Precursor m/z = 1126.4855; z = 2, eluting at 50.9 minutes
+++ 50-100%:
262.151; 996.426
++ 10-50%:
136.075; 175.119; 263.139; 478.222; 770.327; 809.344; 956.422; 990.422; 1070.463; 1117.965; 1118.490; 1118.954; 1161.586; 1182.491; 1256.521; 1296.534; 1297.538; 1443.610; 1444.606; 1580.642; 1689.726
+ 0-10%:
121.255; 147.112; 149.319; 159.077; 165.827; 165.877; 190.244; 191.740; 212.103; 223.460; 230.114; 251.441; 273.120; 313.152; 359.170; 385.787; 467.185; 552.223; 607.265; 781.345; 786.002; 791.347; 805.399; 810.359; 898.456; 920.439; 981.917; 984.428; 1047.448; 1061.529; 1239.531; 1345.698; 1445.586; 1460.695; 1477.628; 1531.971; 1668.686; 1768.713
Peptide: TGNPNTSHFNWPEYETDSR
Match confidence: 99%
Not ruled out: none in contention
Modified residues: none
Precursor mass error: -0.1 ppm
Explained intensity: 70%
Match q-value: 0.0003
Species: Bacillus amyloliquefaciens
Fragment ions:
- 136.075: Imm-Y
- 159.077: b2
- 175.119: y1
- 212.103: internal NP
- 262.151: y2
- 273.120: b3
- 359.170: y3-H2O
- 467.185: b5-NH3
- 478.222: y4
- 607.265: y5
- 770.327: y6
- 791.347: b8-H2O
- 809.344: b8
- 956.422: b9
- 981.917: y16-NH3²⁺
- 990.422: y16²⁺
- 996.426: y8
- 1047.448: y17²⁺
- 1070.463: b10
- 1117.965: precursor-NH3²⁺
- 1182.491: y9
- 1239.531: b11-NH3
- 1256.521: b11
- 1296.534: y10
- 1297.538: y10 iso1
- 1443.610: y11
- 1444.606: y11 iso1
- 1580.642: y12
- 1768.713: y14

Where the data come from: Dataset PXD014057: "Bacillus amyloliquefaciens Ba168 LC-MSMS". Material from Bacillus amyloliquefaciens was analysed. Sample conditions: strain: Ba168 (CGMCC 6462); material: culture supernatant proteins; medium: inorganic nitrogen medium (glucose, ammonium sulfate); time: 72 h; extract: ammonium sulfate precipitate, tryptic digest. Digestion protease: trypsin. These spectra were measured on Q Exactive.